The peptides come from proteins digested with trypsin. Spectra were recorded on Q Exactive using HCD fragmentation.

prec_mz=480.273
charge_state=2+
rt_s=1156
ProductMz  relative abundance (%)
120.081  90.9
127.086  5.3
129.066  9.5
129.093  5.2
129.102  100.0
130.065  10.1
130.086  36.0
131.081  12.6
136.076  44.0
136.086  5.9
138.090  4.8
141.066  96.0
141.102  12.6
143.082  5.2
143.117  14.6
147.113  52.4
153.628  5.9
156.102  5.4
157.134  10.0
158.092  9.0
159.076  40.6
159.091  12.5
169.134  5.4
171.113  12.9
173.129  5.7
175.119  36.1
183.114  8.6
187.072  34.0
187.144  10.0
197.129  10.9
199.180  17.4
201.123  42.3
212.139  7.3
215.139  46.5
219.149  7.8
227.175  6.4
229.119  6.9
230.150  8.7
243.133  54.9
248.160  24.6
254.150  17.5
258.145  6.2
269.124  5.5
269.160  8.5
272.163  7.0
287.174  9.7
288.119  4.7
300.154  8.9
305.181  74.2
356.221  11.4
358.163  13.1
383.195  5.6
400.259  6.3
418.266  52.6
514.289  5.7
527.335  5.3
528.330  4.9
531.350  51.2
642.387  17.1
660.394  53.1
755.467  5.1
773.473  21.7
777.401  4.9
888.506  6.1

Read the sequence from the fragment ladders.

The precursor m/z of 480.273 at charge 2+ translates to a neutral mass of 958.531 Da.

y ladder, starting at 19.018 for water plus a proton, read from the C-terminus:
y1 147.113: +128.095 = K
y2 248.160: +101.047 = T
y3 305.181: +57.021 = G
y4 418.266: +113.085 = L/I
y5 531.350: +113.084 = L/I
y6 660.394: +129.044 = E
y7 773.473: +113.079 = L/I
y8 888.506: +115.033 = D
End of the y ladder to MH+: 71.03 = A

b series from the N-terminal end, starting value H+ (1.007):
b(n) 187.072: +186.065 = possibly W, or A + D, or E + G
b(n) 300.154: +113.082 = L/I

Calculated mass 958.534 Da; matched peptide ADIEIIGTK. Telling L from I takes more than these masses.

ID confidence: 99%
What each peak is:
| m/z | ion |
|---|---|
| 129.102 | y1-H2O |
| 305.181 | y3 |
| 243.133 | internal IE |
| 660.394 | y6 |
| 418.266 | y4 |
| 147.113 | y1 |
| 531.350 | y5 |
| 215.139 | internal IE-CO |
| 201.123 | y4-NH3²⁺ |
| 159.076 | a2 |
| 130.086 | y1-NH3 |
| 187.072 | b2 |
| 248.160 | y2 |
| 773.473 | y7 |
| 199.180 | internal II-CO |
| 642.387 | y6-H2O |
| 143.117 | internal IG-CO |
| 358.163 | internal DIE |
| 171.113 | internal IG |
| 356.221 | internal IEI |
| 287.174 | y3-H2O |
| 300.154 | b3 |
| 230.150 | y2-H2O |
| 272.163 | a3 |
| 229.119 | internal DI |
| 227.175 | internal II |
| 400.259 | y4-H2O |
| 888.506 | y8 |
| 755.467 | y7-H2O |